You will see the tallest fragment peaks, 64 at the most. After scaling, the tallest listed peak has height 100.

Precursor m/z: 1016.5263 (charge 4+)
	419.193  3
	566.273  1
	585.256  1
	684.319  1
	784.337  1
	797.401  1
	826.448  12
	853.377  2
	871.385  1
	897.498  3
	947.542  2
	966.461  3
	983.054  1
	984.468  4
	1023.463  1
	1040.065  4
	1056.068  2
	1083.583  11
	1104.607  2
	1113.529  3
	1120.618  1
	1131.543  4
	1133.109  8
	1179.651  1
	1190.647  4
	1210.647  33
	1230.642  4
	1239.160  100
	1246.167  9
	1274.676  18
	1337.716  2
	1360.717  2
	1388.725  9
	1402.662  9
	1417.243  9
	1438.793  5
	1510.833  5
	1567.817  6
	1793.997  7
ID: ASENGPDLSIFVGDLAPDVSDAVLLETFAGRYPSVK[Carbamidomethyl]GAK
Confidence in the match: 0.30
Neutral mass: 4062.076 Da
Fragment annotation: int FVGD 419.193, int PDVSDA 585.256, b_8 784.337, y_23^3+ 826.448, b_9-18 853.377, b_9 871.385, y_16^2+ 897.498, b_10-18 966.461, b_10 984.468, y_19^2+ 1040.065, y_20^2+ 1083.583, b_11-18 1113.529, b_11 1131.543, y_21^2+ 1133.109, y_11 1190.647, y_23-17^2+ 1230.642, y_23^2+ 1239.160, y_24^2+ 1274.676, y_12 1337.716, y_26^2+ 1388.725, b_14 1402.662, y_27^2+ 1417.243, y_13 1438.793, y_14 1567.817, y_16 1793.997

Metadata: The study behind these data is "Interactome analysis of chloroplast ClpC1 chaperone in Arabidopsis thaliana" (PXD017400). The material is from Arabidopsis thaliana. Recorded for this sample: material: rosette leaf, StrepTactin affinity eluate. Peptides were produced with trypsin as the protease. Instrument | Q Exactive.